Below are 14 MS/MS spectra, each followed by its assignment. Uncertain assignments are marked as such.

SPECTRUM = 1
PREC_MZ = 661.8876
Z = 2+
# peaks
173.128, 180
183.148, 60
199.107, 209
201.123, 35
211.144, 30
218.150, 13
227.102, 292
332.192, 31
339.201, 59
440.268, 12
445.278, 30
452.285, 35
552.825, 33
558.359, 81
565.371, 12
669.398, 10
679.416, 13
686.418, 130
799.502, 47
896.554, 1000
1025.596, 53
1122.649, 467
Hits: {"SLPEPIQLLNAK": "99%"}
Explained intensity: 100%; Cleavages seen: 9 of 11; Organism: Escherichia coli; Neutral mass: 1321.761 Da; Cleavage: one end was not made by the enzyme
Fragment assignments: 173.128 (a2), 183.148 (LP-CO internal), 199.107 (PE-CO internal), 201.123 (b2), 211.144 (LP internal), 218.150 (y2), 227.102 (PE internal), 332.192 (y3), 339.201 (PIQ internal), 440.268 (y8-NH3++), 445.278 (y4), 452.285 (PIQL internal), 552.825 (y10-H2O++), 558.359 (y5), 565.371 (PIQLL internal), 669.398 (y6-NH3), 679.416 (PIQLLN internal), 686.418 (y6), 799.502 (y7), 896.554 (y8), 1025.596 (y9), 1122.649 (y10)

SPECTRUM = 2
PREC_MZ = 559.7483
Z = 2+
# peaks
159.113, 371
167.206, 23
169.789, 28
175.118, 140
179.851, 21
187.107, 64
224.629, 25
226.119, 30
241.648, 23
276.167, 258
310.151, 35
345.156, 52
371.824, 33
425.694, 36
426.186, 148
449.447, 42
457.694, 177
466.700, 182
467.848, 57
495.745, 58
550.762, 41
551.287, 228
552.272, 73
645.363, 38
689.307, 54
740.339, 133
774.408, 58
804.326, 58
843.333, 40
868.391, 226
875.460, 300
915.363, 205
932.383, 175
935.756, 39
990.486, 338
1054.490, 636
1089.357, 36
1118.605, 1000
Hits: {"SVQDHM(ox)ETR": "99%"}
Explained intensity: 39%; Cleavages seen: 5 of 8; Organism: Homo sapiens; Neutral mass: 1117.482 Da; Cleavage: one end was not made by the enzyme
Fragment assignments: 159.113 (a2), 175.118 (y1), 187.107 (b2), 276.167 (y2), 345.156 (y5++), 457.694 (y7-H2O++), 466.700 (y7++), 689.307 (y5), 740.339 (y6-CH4SO), 804.326 (y6), 843.333 (b7), 868.391 (y7-CH4SO), 915.363 (y7-NH3), 932.383 (y7)

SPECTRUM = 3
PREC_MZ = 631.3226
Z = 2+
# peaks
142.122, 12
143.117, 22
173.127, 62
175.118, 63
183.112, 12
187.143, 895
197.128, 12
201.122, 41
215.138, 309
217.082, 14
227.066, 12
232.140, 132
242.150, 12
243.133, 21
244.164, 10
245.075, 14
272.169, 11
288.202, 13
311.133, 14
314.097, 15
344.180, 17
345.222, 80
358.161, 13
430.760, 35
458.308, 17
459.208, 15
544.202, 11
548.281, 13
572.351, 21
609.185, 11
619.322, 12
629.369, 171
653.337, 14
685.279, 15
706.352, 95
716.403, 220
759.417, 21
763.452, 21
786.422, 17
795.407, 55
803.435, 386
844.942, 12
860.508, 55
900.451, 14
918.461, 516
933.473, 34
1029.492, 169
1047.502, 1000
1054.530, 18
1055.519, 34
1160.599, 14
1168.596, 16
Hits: {"TLEDSSGNLLGR": "99%"}
Explained intensity: 85%; Cleavages seen: 10 of 11; Organism: Homo sapiens; Neutral mass: 1260.631 Da; Cleavage: one end was not made by the enzyme
Fragment assignments: 175.118 (y1), 187.143 (a2), 197.128 (b2-H2O), 215.138 (b2), 217.082 (ED-CO internal), 227.066 (ED-H2O internal), 232.140 (y2), 243.133 (LE internal), 245.075 (ED internal), 344.180 (b3), 345.222 (y3), 358.161 (LED internal), 458.308 (y4), 459.208 (b4), 572.351 (y5), 629.369 (y6), 716.403 (y7), 803.435 (y8), 900.451 (y9-H2O), 918.461 (y9), 1029.492 (y10-H2O), 1047.502 (y10)

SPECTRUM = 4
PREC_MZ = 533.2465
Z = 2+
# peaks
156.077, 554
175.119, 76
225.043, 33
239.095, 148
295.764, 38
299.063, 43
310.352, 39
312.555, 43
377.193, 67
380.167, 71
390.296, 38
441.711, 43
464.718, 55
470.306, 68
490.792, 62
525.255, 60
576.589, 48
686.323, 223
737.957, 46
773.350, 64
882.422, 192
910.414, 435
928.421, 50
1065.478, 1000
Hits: {"YGRPPDSHH": "98%"}
Explained intensity: 79%; Cleavages seen: 4 of 8; Organism: Homo sapiens; Neutral mass: 1064.478 Da; Cleavage: one end was not made by the enzyme
Fragment assignments: 156.077 (y1), 239.095 (y4-H2O++), 377.193 (b3), 380.167 (y3), 686.323 (b6), 773.350 (b7), 882.422 (a8), 910.414 (b8), 1065.478 (p)

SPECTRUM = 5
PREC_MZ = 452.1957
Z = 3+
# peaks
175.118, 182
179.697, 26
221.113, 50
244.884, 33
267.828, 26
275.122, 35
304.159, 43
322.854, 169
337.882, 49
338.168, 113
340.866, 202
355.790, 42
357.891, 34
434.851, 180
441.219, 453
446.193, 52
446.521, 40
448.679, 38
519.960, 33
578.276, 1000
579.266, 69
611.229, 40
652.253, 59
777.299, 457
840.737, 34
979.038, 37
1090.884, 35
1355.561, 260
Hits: unidentified
Neutral mass: 1353.565 Da

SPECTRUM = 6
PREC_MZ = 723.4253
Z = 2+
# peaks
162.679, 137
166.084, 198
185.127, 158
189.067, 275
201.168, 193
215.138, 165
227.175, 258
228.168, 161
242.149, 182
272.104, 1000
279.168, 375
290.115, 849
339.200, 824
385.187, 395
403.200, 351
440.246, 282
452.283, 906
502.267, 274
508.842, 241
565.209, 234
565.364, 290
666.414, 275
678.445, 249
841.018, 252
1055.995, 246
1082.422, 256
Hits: {"GMTLVTPLQLLLF": "99%"}
Explained intensity: 73%; Cleavages seen: 6 of 12; Organism: Homo sapiens; Neutral mass: 1444.836 Da; Cleavage: one end was not made by the enzyme
Fragment assignments: 166.084 (y1), 189.067 (b2), 215.138 (TL internal), 227.175 (LL internal), 242.149 (LQ internal), 272.104 (b3-H2O), 279.168 (y2), 290.115 (b3), 339.200 (PLQ internal), 385.187 (b4-H2O), 403.200 (b4), 440.246 (TPLQ internal), 452.283 (PLQL internal), 502.267 (b5), 565.364 (PLQLL internal)

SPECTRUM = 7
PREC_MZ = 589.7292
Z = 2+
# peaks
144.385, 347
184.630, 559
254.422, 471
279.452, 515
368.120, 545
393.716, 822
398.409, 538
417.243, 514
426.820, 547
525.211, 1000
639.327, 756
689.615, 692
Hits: {"DEFFDLDDY": "50%"}
Neutral mass: 1177.444 Da
Fragment assignments: 525.211 (y4)

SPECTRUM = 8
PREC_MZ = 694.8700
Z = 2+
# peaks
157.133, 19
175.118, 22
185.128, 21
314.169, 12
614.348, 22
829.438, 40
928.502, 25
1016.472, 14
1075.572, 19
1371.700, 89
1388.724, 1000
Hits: {"ALEFVTNPDIAAK": "90%"}
Explained intensity: 12%; Cleavages seen: 5 of 12; Organism: Homo sapiens; Neutral mass: 1387.725 Da
Fragment assignments: 157.133 (a2), 185.128 (b2), 314.169 (b3), 614.348 (y6), 829.438 (y8), 928.502 (y9), 1075.572 (y10)

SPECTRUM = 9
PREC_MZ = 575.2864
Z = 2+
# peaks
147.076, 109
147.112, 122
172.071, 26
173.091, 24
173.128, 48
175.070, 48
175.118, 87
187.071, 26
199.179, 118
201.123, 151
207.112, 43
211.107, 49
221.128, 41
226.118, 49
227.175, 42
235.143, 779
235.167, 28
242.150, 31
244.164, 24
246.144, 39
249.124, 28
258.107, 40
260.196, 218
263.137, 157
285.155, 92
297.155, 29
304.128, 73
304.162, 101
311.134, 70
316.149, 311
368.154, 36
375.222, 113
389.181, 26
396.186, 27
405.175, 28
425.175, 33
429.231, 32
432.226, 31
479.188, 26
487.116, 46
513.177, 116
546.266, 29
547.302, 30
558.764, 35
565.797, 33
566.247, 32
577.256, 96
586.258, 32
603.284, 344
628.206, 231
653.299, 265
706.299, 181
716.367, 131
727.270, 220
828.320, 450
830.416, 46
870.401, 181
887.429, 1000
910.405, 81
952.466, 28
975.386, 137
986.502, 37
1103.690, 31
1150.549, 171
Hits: {"YVGNLGNNGNK": "99%"}
Explained intensity: 41%; Cleavages seen: 8 of 10; Organism: Homo sapiens; Neutral mass: 1148.558 Da; Cleavage: one end was not made by the enzyme
Fragment assignments: 147.112 (y1), 235.143 (a2), 263.137 (b2), 285.155 (GNL internal), 432.226 (y4), 546.266 (y5), 586.258 (y6-NH3), 603.284 (y6), 716.367 (y7), 830.416 (y8), 870.401 (y9-NH3), 887.429 (y9), 986.502 (y10)

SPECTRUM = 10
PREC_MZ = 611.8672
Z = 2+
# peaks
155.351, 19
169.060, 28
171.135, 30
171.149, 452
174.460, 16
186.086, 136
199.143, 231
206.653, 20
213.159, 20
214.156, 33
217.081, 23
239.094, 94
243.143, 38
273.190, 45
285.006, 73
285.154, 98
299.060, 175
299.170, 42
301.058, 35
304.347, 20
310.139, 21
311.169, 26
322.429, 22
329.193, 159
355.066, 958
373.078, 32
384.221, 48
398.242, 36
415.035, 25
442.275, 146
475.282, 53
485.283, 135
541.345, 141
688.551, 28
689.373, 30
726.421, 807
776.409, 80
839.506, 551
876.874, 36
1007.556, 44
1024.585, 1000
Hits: no peptide assigned
Neutral mass: 1221.720 Da

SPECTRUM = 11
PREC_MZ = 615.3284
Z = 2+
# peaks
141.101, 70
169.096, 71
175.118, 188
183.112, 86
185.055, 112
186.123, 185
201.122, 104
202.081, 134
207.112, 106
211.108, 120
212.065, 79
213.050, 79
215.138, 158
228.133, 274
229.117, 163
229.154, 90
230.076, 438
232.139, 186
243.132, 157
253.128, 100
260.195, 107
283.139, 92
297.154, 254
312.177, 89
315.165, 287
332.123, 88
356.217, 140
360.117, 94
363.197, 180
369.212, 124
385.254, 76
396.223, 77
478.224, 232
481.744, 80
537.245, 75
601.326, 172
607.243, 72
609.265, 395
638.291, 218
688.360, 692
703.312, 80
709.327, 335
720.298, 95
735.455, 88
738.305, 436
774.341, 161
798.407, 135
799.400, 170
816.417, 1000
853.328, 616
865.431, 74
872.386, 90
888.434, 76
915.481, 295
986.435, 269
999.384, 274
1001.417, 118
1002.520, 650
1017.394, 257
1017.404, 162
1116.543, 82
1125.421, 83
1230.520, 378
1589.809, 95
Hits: {"LNSVQSSERPL": "99%"}
Explained intensity: 34%; Cleavages seen: 7 of 10; Organism: Homo sapiens; Neutral mass: 1228.642 Da; Cleavage: one end was not made by the enzyme
Fragment assignments: 211.108 (b2-NH3), 228.133 (b2), 229.154 (y2), 297.154 (b3-H2O), 315.165 (b3), 385.254 (y3), 396.223 (b4-H2O), 601.326 (y5), 688.360 (y6), 798.407 (y7-H2O), 799.400 (y7-NH3), 816.417 (y7), 915.481 (y8), 1002.520 (y9)

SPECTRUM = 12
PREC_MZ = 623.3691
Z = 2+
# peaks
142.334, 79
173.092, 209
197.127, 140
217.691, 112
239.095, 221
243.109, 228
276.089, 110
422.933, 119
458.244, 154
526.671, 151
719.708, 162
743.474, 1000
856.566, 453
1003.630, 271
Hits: {"GANFLTQILLR": "90%"}
Explained intensity: 57%; Cleavages seen: 3 of 10; Organism: Homo sapiens; Neutral mass: 1244.724 Da
Fragment assignments: 243.109 (b3), 743.474 (y6), 856.566 (y7), 1003.630 (y8)

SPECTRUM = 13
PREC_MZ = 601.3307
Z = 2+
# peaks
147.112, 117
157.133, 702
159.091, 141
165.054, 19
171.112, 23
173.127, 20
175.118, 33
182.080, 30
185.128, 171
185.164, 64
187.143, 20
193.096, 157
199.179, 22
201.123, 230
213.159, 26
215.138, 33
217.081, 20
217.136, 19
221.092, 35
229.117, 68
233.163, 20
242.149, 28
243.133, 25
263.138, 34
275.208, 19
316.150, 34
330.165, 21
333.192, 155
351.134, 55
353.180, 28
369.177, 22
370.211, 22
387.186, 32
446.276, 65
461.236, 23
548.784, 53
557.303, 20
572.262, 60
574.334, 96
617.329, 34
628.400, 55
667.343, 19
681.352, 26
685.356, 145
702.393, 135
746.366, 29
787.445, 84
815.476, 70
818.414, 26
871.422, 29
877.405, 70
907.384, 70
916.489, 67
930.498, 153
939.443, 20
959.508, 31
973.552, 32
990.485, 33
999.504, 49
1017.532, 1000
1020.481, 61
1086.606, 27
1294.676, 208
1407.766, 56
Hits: {"AISDLQQLWK": "99%"}
Explained intensity: 62%; Cleavages seen: 8 of 9; Organism: Homo sapiens; Neutral mass: 1200.647 Da; Cleavage: one end was not made by the enzyme
Fragment assignments: 147.112 (y1), 157.133 (a2), 159.091 (imm(W)), 173.127 (IS-CO internal), 185.128 (b2), 201.123 (IS internal), 229.117 (DL internal), 242.149 (LQ internal), 316.150 (ISD internal), 333.192 (y2), 369.177 (b4-H2O), 370.211 (LQQ internal), 387.186 (b4), 446.276 (y3), 557.303 (y4-NH3), 574.334 (y4), 702.393 (y5), 815.476 (y6), 930.498 (y7), 1017.532 (y8)

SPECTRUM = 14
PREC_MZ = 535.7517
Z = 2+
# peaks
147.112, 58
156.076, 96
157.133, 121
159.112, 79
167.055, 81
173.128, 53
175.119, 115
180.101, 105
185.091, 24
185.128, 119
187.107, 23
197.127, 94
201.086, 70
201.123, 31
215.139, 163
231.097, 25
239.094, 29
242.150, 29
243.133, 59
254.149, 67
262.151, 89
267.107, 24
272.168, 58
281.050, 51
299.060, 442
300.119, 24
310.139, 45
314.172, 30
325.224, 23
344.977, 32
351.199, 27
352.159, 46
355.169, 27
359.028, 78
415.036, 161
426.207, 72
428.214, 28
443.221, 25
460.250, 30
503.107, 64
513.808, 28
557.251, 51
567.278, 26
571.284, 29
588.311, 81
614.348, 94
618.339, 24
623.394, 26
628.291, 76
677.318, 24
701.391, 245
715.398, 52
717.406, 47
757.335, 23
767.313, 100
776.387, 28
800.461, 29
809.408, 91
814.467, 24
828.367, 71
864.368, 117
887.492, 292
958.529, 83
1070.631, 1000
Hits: {"ELAEAMAAQH": "85%"}
Explained intensity: 13%; Cleavages seen: 7 of 9; Organism: Homo sapiens; Neutral mass: 1069.489 Da; Cleavage: one end was not made by the enzyme
Fragment assignments: 156.076 (y1), 215.139 (a2), 243.133 (b2), 267.107 (y2-NH3), 314.172 (b3), 355.169 (y3), 426.207 (y4), 443.221 (b4), 557.251 (y5), 628.291 (y6), 757.335 (y7), 828.367 (y8)

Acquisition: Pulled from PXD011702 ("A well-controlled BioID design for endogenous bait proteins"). The sample is from Homo sapiens. The digesting enzyme was trypsin. Tandem mass spectra were obtained on Q Exactive. Processing: isotope clusters collapsed and converted to charge 1; other peaks left as measured.